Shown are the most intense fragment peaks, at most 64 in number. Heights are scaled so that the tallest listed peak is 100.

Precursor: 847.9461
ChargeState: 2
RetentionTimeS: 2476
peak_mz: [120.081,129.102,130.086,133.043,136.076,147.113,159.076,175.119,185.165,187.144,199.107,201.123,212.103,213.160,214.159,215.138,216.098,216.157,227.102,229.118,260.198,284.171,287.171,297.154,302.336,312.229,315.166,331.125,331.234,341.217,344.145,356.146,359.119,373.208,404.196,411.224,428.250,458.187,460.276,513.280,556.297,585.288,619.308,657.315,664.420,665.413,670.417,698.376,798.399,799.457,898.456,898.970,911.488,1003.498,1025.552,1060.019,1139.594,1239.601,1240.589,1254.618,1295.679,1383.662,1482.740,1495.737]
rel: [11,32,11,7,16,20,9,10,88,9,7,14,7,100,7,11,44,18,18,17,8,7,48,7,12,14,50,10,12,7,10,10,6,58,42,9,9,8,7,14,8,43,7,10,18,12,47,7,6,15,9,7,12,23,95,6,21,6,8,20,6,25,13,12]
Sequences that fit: {"VLVEDNPEEPLEALK": "99%"}
PTMs: none; Elemental formula: C75H123N17O27; Monoisotopic mass: 1693.8774 Da; Precursor mass error: +0.1 ppm; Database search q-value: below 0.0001
Fragment assignments: 129.10 = y1-18 | 130.09 = y1-17 | 147.11 = y1 | 185.17 = a2 | 199.11 = internal PE-28 | 201.12 = internal VE-28 | 212.10 = internal NP | 213.16 = b2 | 227.10 = internal PE | 229.12 = internal VE | 260.20 = y2 | 312.23 = b3 | 331.23 = y3 | 344.15 = internal VED | 356.15 = internal PEE | 359.12 = internal EDN | 411.22 = internal PLEA | 458.19 = internal VEDN | 460.28 = y4 | 513.28 = y9^2 | 556.30 = b5 | 670.42 = y6 | 799.46 = y7 | 1025.55 = y9 | 1139.59 = y10 | 1254.62 = y11 | 1383.66 = y12 | 1482.74 = y13

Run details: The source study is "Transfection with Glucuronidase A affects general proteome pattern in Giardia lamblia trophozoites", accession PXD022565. Organism(s): Giardia duodenalis assemblage B. Experimental condition: strain: WBC6; material: trophozoites; genotype: wild type (untransfected); medium: modified TYI-S-33. Protease: trypsin. MS/MS on Q Exactive HF, fragmentation by HCD.